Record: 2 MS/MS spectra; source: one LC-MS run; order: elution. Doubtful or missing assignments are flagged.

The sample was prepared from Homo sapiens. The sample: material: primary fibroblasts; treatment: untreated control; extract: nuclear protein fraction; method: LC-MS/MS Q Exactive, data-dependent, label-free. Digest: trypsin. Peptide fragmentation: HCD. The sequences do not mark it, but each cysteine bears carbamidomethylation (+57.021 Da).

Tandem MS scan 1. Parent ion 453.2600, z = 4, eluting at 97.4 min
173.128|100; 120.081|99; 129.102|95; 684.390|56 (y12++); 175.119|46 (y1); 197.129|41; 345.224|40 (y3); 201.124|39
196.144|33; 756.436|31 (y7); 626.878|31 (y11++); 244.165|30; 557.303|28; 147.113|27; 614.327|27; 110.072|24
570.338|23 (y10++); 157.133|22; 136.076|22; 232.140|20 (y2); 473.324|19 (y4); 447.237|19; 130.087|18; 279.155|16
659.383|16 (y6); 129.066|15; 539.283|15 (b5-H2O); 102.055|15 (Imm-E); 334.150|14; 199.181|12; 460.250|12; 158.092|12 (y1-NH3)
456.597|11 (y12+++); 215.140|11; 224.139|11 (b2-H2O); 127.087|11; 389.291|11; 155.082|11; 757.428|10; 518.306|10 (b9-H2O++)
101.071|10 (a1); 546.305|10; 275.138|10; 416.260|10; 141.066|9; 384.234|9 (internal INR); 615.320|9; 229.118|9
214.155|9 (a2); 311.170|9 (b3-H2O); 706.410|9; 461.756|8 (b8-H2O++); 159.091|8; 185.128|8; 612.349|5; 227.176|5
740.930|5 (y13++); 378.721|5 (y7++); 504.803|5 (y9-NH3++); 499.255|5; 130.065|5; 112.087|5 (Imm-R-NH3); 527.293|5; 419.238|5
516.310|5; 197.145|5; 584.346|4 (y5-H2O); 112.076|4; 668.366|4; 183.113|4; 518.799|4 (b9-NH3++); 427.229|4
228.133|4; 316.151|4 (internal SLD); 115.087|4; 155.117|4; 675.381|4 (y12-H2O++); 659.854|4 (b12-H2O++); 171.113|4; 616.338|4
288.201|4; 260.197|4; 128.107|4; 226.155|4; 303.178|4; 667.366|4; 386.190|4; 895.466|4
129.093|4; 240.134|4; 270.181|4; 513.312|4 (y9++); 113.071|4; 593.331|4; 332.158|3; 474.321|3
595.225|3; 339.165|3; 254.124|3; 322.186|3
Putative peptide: QLSLDINRLPGEKLGR picked at isotope +1 (prob. 80%) or Q[Deamidated]LSLDINRLPGEKLGR (prob. 10%)
Organism: Homo sapiens

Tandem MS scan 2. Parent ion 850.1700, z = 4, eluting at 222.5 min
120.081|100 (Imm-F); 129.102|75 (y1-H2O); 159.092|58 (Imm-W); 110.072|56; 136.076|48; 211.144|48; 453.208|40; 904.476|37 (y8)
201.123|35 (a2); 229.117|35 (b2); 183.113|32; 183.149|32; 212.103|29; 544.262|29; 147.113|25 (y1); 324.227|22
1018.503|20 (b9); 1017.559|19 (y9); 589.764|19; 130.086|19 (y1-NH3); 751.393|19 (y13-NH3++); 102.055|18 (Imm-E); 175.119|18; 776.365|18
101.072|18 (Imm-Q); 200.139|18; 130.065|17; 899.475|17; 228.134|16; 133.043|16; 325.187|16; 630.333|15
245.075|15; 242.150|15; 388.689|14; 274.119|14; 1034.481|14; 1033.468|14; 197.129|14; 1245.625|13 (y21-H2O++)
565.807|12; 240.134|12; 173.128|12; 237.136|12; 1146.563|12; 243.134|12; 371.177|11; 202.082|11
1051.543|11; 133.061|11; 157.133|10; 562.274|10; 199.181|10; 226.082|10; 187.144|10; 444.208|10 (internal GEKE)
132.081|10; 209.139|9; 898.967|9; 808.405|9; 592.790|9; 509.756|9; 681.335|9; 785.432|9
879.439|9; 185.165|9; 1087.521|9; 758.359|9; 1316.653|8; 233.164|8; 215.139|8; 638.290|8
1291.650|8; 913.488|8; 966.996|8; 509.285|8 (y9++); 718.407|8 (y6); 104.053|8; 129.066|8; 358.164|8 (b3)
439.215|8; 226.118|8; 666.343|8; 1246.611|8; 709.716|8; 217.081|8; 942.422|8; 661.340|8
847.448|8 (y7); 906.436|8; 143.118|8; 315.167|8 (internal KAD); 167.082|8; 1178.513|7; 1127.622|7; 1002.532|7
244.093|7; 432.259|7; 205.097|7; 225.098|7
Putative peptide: LDENSAFLQFN[Deamidated]WKADVVESWIGEKENSLK (prob. 50%) or LDEN[Deamidated]SAFLQFNWKADVVESWIGEKENSLK (prob. 20%) or LDENSAFLQ[Deamidated]FNWKADVVESWIGEKENSLK (prob. 15%)
Organism: Homo sapiens